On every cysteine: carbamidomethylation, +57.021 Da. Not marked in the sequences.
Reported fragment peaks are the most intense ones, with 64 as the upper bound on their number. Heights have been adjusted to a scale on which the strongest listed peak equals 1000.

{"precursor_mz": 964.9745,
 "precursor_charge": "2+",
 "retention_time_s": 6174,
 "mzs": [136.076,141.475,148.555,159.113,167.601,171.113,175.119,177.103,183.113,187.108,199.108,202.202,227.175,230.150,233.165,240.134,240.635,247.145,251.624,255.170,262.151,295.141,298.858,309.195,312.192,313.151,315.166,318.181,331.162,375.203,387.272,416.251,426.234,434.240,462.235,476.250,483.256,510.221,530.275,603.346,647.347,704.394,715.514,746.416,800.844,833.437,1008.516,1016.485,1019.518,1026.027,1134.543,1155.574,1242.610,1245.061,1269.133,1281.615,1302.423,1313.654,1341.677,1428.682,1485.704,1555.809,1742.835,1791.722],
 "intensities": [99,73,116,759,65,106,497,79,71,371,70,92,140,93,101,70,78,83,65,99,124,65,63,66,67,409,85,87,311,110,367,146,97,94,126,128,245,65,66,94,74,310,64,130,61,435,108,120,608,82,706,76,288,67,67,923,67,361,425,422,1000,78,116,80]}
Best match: SVSGLGFFDWETTDLVR
Confidence in the match: secure, 99%
PTMs: none | Molecular formula: C88H129N21O28 | Error: +1.5 ppm | Explained intensity: 63% | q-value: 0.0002 | Neutral mass: 1927.934 Da
Peaks accounted for:
175.119  y(1)
387.272  y(3)
603.346  y(5)
704.394  y(6)
833.437  y(7)
1019.518  y(8)
1134.543  y(9)
1281.615  y(10)
1428.682  y(11)
1485.704  y(12)
1742.835  y(15)
187.108  b(2)
331.162  b(4)
313.151  b(4)-H2O
426.234  b(5)-H2O
483.256  b(6)-H2O
159.113  a(2)
171.113  internal-GL
315.166  internal-SGLG
318.181  internal-LGF
Likely also present: FVQTLVSFFDVSQTVGR, charge 2, m/z 965.51; its peaks: b(2) 247.145, b(3) 375.203, b(4) 476.250, y(6) 647.347, y(7) 746.416, y(9) 1008.516, y(10) 1155.574, y(11) 1242.610, y(12) 1341.677, y(14) 1555.809

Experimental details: Digestion was done with trypsin. For these measurements the instrument was Q Exactive.